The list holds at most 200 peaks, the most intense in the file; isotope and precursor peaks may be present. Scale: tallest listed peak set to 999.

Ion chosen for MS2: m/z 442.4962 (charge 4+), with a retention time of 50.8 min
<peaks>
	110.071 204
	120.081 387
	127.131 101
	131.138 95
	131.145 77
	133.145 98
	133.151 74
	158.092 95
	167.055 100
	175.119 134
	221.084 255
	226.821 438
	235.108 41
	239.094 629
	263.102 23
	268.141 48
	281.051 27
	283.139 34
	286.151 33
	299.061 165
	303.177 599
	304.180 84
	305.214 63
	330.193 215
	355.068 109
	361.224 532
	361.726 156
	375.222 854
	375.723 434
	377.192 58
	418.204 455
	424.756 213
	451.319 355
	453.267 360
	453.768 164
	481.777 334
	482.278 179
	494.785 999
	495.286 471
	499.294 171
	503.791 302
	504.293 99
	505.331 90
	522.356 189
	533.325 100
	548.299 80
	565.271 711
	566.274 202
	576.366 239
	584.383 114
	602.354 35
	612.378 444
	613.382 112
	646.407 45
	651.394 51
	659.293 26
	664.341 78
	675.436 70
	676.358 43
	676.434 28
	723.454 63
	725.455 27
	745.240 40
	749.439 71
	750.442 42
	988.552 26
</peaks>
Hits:
1. (tmtpro)-HGIHVGTPVFDGAR (confidence 0.99)
Modifications: a TMTpro tag on the N-terminus; Calculated mass: 1765.9548 Da; Mass error: +0.5 ppm; Explained intensity: 64%; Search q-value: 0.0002; Taxon: Bdellovibrio bacteriovorus; Measured neutral mass: 1765.956 Da; Residues whose order the peaks leave open: H1-G2, G12-A13
Assigned peaks: 110.07 (immonium H), 120.08 (immonium F), 127.13 (tag reporter), 131.14 (tag reporter), 131.15 (tag reporter), 133.15 (tag reporter), 133.15 (tag reporter), 158.09 (y(1)-NH3), 175.12 (y(1)), 235.11 (internal FD-CO), 263.10 (internal FD), 283.14 (y(5)²⁺), 286.15 (y(3)-NH3), 303.18 (y(3)), 304.18 (y(3)+i), 305.21 (whole tag), 375.22 (b(4)²⁺), 375.72 (b(4)²⁺+i), 418.20 (y(4)), 424.76 (b(5)²⁺), 453.27 (b(6)²⁺), 453.77 (b(6)²⁺+i), 494.79 (b(7)-H2O²⁺), 495.29 (b(7)-H2O²⁺+i), 499.29 (b(2)), 503.79 (b(7)²⁺), 504.29 (b(7)²⁺+i), 565.27 (y(5)), 566.27 (y(5)+i), 584.38 (a(3)), 612.38 (b(3)), 613.38 (b(3)+i), 664.34 (y(6)), 749.44 (b(4)), 750.44 (b(4)+i)

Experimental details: organism=Bdellovibrio bacteriovorus HD100. Sample conditions: strain: HD100 and K-12 MG1655; material: cell pellet; genotype: wild type; medium: Ca/HEPES buffer. The proteins had been digested by trypsin. Instrument for these spectra: Orbitrap Fusion Lumos.